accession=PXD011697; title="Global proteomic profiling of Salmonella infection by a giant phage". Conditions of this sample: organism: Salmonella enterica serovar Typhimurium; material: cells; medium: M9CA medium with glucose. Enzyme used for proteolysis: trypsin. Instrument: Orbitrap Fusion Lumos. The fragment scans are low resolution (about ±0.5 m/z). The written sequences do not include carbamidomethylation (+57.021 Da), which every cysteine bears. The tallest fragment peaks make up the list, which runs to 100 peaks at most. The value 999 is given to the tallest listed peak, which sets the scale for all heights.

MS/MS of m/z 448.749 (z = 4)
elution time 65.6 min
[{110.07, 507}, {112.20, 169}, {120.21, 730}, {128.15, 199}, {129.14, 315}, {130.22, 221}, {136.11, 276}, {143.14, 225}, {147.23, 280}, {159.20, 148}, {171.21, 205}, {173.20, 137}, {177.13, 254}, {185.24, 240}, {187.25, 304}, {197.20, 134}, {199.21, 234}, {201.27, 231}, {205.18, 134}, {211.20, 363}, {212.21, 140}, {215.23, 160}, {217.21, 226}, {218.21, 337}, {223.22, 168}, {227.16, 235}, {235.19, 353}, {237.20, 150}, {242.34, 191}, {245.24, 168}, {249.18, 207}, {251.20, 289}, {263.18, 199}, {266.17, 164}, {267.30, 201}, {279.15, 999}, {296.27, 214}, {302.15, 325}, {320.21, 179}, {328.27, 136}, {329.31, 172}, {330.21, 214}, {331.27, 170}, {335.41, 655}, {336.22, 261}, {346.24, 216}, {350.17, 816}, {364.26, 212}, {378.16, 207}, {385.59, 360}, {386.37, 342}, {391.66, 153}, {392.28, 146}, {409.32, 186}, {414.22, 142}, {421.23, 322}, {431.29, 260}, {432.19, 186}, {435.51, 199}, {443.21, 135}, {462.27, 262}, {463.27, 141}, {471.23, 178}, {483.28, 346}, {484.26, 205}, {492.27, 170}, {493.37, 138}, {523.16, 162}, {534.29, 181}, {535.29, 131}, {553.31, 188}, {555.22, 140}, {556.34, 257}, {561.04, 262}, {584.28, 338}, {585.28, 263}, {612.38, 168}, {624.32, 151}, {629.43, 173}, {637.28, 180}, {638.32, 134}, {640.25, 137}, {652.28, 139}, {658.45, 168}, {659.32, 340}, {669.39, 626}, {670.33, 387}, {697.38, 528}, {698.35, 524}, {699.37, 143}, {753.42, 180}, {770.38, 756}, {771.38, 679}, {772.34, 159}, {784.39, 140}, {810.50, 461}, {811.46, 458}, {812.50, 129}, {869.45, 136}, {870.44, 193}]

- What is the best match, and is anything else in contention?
  LGFEHLLLVTGEHQAK
Confidence in the match: 0.99

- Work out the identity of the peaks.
  H immonium at 110.07 | F immonium at 120.21 | y1-H2O at 129.14 | a2 at 143.14 | y1 at 147.23 | b2 at 171.21 | y2 at 218.21 | y6++ at 335.41 | y3 at 346.24 | y8++ at 435.51 | b8++ at 462.27 | y4 at 483.28 | b5 at 584.28 | y5 at 612.38 | y6-NH3 at 652.28 | y6 at 669.39 | b6 at 697.38 | y7 at 770.38 | b7 at 810.50 | y8 at 869.45

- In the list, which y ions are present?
  y1, y2, y3, y4, y5, y6, y7 and y8.

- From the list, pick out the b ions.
  b2, b5, b6, b7 and b8.